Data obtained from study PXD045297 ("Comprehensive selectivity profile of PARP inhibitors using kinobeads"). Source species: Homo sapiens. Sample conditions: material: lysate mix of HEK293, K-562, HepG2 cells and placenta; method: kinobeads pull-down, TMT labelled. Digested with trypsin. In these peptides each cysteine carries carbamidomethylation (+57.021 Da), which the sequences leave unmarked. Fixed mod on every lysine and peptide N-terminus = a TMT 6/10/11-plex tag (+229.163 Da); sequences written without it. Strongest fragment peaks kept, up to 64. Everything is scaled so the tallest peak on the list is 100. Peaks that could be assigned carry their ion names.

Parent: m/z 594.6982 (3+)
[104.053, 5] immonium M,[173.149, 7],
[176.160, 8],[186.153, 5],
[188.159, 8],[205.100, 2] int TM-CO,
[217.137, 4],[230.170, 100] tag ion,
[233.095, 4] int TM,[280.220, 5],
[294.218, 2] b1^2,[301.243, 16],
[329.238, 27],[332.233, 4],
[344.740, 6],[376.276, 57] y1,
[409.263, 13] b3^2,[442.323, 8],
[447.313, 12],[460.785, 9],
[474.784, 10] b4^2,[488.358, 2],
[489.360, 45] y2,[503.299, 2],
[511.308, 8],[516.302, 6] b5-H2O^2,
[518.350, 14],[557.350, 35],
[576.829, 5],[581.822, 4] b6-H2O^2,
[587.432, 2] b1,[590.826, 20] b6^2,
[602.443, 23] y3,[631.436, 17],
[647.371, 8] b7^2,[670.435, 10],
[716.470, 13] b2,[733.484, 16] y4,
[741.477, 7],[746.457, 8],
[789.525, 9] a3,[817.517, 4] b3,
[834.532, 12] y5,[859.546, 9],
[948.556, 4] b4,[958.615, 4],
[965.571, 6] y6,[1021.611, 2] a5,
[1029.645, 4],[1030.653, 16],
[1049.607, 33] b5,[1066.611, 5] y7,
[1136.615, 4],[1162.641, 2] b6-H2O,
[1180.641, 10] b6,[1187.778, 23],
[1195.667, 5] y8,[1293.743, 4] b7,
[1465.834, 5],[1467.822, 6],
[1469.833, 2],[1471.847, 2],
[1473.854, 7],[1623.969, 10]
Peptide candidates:
- KETMTMILK	0.99
Modifications: only the fixed ones | Chemical formula: C71[13C]12H147N14[15N]3O20S2 | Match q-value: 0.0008 | Observed mass: 1781.073 Da | Order taken from the database: none